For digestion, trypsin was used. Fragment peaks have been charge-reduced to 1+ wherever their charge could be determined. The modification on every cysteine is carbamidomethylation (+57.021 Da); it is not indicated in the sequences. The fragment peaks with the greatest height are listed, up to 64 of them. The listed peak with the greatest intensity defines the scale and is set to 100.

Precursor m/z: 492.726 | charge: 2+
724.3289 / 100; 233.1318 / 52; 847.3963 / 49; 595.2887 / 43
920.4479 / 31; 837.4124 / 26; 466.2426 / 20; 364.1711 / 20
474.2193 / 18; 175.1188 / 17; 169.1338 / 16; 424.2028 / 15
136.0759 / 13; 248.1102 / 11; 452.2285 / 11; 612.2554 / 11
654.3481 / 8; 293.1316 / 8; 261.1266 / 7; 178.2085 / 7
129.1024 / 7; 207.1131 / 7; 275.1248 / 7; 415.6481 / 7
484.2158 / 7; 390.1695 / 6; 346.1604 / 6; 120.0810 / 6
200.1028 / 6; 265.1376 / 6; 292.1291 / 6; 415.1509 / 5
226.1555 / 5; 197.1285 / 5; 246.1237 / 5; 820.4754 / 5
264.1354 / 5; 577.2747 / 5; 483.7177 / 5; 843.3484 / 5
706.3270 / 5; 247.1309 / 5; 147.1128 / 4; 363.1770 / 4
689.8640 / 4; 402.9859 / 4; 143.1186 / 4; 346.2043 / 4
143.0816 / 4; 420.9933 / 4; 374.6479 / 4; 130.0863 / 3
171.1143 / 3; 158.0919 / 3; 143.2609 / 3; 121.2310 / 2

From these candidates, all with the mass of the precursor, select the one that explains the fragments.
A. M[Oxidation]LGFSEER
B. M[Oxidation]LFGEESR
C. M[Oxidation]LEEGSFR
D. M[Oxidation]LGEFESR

C, that is, M[Oxidation]LEEGSFR.

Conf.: 0.99
Peak labels:
175.12,y1
466.24,y4
595.29,y5
724.33,y6
837.41,y7
261.13,b2
390.17,b3
158.09,y1-NH3
577.27,y5-H2O
706.33,y6-H2O
197.13,b2-CH4SO
233.13,a2
483.72,parent-H2O²⁺
484.22,parent-NH3²⁺
292.13,int(GSF)
120.08,immonium F